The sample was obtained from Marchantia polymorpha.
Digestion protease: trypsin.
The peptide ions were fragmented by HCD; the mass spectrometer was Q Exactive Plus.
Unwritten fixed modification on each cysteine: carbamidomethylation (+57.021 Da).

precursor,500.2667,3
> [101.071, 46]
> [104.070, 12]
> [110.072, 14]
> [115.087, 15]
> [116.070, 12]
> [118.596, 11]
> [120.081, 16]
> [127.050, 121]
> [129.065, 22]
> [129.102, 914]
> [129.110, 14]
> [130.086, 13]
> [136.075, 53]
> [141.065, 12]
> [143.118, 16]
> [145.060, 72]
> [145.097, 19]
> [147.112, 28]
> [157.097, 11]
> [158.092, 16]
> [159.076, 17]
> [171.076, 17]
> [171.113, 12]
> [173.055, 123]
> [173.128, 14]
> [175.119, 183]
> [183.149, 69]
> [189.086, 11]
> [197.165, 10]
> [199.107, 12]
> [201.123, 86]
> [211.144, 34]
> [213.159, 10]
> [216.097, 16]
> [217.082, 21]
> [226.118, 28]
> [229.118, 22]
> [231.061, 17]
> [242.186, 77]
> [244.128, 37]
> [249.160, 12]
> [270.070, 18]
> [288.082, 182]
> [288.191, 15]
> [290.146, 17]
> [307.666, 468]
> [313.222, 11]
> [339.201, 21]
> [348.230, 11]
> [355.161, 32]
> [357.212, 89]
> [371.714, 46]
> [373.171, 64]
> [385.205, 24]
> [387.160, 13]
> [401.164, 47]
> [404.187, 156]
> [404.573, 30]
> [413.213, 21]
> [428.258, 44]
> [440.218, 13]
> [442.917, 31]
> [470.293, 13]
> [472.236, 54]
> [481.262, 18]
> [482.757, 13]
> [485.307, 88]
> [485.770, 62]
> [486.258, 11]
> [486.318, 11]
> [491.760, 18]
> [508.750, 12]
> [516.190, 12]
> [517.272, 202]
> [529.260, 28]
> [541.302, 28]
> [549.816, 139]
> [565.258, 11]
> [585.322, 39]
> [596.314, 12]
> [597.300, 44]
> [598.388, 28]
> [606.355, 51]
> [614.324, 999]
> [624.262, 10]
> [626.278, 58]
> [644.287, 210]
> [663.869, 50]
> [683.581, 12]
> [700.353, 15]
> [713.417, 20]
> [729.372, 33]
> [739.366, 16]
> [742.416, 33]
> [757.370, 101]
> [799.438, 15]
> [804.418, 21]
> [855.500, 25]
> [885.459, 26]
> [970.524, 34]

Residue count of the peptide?
13 residues.

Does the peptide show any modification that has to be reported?
Modifications to report: none.

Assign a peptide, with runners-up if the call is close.
GDDIKDLKPLNDR, 0.99

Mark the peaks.
| m/z | ion |
|---|---|
| 145.060 | a2 |
| 158.092 | y1-NH3 |
| 173.055 | b2 |
| 175.119 | y1 |
| 183.149 | int(PL-CO) |
| 201.123 | int(DI-CO) |
| 211.144 | int(PL) |
| 229.118 | int(DI) |
| 231.061 | int(DD) |
| 242.186 | int(IK) |
| 244.128 | int(KD) |
| 270.070 | b3-H2O |
| 288.082 | b3 |
| 290.146 | y2 |
| 307.666 | y5(2+) |
| 357.212 | int(DIK) |
| 371.714 | y6(2+) |
| 373.171 | a4 |
| 387.160 | y3-NH3 |
| 401.164 | b4 |
| 404.187 | y3 |
| 404.573 | y10(3+) |
| 428.258 | y7(2+) |
| 442.917 | y11(3+) |
| 470.293 | int(IKDL) |
| 472.236 | int(DDIK) |
| 481.262 | y12(3+) |
| 482.757 | b9-H2O(2+) |
| 485.307 | int(KDLK) |
| 485.770 | y8(2+) |
| 491.760 | b9(2+) |
| 517.272 | y4 |
| 529.260 | b5 |
| 541.302 | y9-NH3(2+) |
| 549.816 | y9(2+) |
| 596.314 | y5-H2O |
| 597.300 | y5-NH3 |
| 606.355 | y10(2+) |
| 614.324 | y5 |
| 626.278 | b6-H2O |
| 644.287 | b6 |
| 663.869 | y11(2+) |
| 729.372 | a7 |
| 739.366 | b7-H2O |
| 742.416 | y6 |
| 757.370 | b7 |
| 855.500 | y7 |
| 885.459 | b8 |
| 970.524 | y8 |